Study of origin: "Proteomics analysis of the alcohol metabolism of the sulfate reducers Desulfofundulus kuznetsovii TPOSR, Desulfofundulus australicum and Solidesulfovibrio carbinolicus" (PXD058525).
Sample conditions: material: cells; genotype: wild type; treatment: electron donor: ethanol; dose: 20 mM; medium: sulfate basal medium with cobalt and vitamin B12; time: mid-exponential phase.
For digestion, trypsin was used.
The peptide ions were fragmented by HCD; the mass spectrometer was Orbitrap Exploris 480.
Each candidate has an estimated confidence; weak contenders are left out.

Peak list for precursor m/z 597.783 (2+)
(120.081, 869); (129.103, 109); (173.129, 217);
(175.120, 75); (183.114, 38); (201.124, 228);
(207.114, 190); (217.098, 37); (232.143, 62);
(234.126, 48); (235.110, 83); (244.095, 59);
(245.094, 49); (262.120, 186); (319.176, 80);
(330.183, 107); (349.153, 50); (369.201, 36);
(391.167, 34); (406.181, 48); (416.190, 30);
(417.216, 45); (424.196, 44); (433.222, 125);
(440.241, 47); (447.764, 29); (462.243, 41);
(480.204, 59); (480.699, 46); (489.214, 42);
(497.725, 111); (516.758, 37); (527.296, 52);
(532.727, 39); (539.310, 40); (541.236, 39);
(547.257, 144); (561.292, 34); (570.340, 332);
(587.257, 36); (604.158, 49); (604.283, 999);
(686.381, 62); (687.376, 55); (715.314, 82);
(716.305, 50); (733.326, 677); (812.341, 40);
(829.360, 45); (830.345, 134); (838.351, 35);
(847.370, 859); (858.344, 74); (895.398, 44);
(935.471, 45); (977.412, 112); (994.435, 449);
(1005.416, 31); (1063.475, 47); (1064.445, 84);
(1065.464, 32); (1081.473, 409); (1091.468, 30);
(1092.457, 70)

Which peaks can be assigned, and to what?
120.081 imm. F, 173.129 a2, 175.120 y1, 183.114 b2-H2O, 201.124 b2, 207.114 internal SF-CO, 217.098 internal SF-H2O, 232.143 y2, 234.126 internal FN-CO, 235.110 internal SF, 244.095 internal NE, 262.120 internal FN, 319.176 y3, 330.183 b3-H2O, 349.153 internal SFN, 391.167 internal FNE, 416.190 y4-NH3, 424.196 y8^2, 433.222 y4, 462.243 b4, 489.214 y9-NH3^2, 497.725 y9^2, 532.727 y10-NH3^2, 541.236 y10^2, 547.257 y5, 587.257 y6-NH3, 604.283 y6, 715.314 y7-H2O, 716.305 y7-NH3, 733.326 y7, 829.360 y8-H2O, 830.345 y8-NH3, 847.370 y8, 977.412 y9-NH3, 994.435 y9, 1063.475 y10-H2O, 1064.445 y10-NH3, 1081.473 y10

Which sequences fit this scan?
1. LSFNEGNNSGR (99%)

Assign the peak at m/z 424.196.
m/z 424.196 is y8^2: the last 8 residues (NEGNNSGR), charge 2+.